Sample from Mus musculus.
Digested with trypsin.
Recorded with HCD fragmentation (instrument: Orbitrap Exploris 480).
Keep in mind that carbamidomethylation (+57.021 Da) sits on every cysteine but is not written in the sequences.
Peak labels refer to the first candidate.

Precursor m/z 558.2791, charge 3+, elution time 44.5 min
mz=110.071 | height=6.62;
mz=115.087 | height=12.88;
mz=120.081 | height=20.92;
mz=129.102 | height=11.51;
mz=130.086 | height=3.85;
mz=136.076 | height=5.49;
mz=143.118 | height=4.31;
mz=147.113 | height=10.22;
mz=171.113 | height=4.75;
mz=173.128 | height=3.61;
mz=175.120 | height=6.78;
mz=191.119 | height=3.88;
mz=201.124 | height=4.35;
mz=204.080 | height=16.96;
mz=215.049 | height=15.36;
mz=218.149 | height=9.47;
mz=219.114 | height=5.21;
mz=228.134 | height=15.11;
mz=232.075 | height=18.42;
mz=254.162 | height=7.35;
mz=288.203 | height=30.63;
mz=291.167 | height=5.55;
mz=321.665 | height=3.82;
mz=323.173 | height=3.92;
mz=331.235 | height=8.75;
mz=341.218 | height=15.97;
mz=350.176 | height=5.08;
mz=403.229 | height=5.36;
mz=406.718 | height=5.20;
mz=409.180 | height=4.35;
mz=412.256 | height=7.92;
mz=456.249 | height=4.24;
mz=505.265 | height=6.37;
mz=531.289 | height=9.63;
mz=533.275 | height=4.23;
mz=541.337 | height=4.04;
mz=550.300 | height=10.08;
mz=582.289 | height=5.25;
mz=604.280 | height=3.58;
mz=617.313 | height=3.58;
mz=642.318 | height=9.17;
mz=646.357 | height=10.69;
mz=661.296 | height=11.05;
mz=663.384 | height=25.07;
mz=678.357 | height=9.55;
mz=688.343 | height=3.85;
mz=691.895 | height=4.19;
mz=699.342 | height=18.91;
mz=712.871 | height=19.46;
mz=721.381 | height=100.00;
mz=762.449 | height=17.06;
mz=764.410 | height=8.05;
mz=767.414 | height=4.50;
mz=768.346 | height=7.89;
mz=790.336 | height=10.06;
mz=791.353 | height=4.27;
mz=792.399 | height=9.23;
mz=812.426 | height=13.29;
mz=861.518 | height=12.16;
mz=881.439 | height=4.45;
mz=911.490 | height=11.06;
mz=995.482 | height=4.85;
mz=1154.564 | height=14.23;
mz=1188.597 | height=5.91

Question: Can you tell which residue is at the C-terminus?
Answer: Arginine, R.

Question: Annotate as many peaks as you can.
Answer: 175.12 -> y1, 288.20 -> y2, 403.23 -> y3, 531.29 -> y4, 678.36 -> y5, 792.40 -> y6, 1188.60 -> y10, 721.38 -> y12++, 232.08 -> b2, 582.29 -> b5, 768.35 -> b7, 881.44 -> b8, 995.48 -> b9, 712.87 -> y12-NH3++, 204.08 -> a2, 143.12 -> int. GL-CO, 171.11 -> int. GL, 228.13 -> int. LN, 254.16 -> int. PR, 120.08 -> imm. F

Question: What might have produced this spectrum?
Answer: ACPRPEGLNFQDLR
Confidence: 0.99

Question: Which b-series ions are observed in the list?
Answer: b2, b5, b7, b8 and b9.

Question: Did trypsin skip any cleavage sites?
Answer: No missed cleavages.